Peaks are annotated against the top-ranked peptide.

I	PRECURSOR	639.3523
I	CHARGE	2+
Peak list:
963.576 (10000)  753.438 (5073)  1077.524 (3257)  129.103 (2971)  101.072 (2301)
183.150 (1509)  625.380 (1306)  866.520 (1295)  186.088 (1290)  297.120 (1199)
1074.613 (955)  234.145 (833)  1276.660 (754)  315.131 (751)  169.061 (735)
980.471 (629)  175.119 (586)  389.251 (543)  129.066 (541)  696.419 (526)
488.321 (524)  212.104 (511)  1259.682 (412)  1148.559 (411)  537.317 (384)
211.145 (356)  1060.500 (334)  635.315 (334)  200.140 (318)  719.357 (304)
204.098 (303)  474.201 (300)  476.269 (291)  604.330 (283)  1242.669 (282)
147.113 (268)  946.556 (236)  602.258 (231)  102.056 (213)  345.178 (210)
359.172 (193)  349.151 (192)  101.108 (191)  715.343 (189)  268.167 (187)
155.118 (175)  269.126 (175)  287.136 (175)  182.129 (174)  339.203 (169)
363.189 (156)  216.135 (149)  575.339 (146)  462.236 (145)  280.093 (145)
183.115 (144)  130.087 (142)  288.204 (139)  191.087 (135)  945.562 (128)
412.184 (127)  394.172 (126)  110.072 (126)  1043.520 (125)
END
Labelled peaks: 175.119 y1; 288.204 y2; 389.251 y3; 488.321 y4; 625.380 y5; 696.419 y6; 753.438 y7; 866.520 y8; 963.576 y9; 315.131 b3; 412.184 b4; 945.562 y9-18; 946.556 y9-17; 1074.613 y10-17; 537.317 y10-18^2+; 169.061 b2-18; 297.120 b3-18; 394.172 b4-18; 635.315 b7-18; 102.056 a1; 287.136 a3; 129.066 int(GA); 183.150 int(PI-28); 186.088 int(GQ); 211.145 int(PI); 268.167 int(PIG); 339.203 int(QPI); 101.072 immonium Q; 110.072 immonium H
Call: EGQPIGAHVTLR
Certainty: 99%
Next best: none found
Chemical formula: C55H92N18O17 | Theoretical neutral mass: 1276.6888 Da | Mass error: +1.0 ppm | Share of listed intensity explained: 67% | Bond coverage: 9 of 11 | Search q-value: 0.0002 | Protein: Large ribosomal subunit protein uL5 (rplE, A0ABY3Z5W5) | Protein's organism: Streptomyces rimosus | Stretches of unproven order: E1-Q3

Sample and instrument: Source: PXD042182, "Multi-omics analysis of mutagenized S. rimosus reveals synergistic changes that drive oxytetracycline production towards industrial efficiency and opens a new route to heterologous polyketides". The sample under study is from Streptomyces rimosus subsp. rimosus. Recorded for this sample: material: cells. The proteins were cleaved with trypsin. The instrument was Q Exactive HF. The software merged each recognised isotope cluster into one peak at charge 1.